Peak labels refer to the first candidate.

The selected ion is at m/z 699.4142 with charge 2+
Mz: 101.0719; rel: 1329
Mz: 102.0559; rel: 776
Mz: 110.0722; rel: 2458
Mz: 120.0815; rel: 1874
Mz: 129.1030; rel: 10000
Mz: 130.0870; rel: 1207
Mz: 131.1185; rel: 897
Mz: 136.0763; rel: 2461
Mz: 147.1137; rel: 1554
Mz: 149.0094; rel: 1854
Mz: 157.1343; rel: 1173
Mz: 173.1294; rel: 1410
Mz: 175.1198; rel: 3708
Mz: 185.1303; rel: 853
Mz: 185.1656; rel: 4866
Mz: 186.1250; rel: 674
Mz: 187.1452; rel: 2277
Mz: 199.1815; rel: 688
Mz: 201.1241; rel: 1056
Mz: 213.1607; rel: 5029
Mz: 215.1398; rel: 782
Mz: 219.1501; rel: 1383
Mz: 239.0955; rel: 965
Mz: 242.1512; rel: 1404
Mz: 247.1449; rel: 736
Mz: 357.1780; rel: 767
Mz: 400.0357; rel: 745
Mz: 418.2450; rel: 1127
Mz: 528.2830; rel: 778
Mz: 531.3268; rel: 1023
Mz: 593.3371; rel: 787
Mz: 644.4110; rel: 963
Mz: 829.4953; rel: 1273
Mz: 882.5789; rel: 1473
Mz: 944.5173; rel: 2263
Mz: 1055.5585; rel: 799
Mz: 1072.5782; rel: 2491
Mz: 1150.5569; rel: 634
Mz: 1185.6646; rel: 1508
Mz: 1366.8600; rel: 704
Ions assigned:
175.1198	y1
418.2450	y3
531.3268	y4
644.4110	y5
829.4953	y7
944.5173	y8
1072.5782	y9
1185.6646	y10
593.3371	y10^2
213.1607	b2
1055.5585	y9-17
528.2830	y9-17^2
185.1656	a2
357.1780	IQD internal
101.0719	immonium Q
Assignment: LVIQDNAIIKDR
ID confidence: 99%
Other candidates: nothing close
Molecular formula: C61H108N18O19
Monoisotopic mass: 1396.8038 Da
Measured neutral mass: 1396.814 Da
Residues the ladder does not order: L1-V2, N6-A7, K10-D11

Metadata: The study covers Candidatus Kuenenia stuttgartensis and Candidatus Brocadia sapporoensis. Conditions of this sample: material: enrichment culture biomass. The protease here was trypsin. The instrument in this experiment was Q Exactive; ions were fragmented by HCD.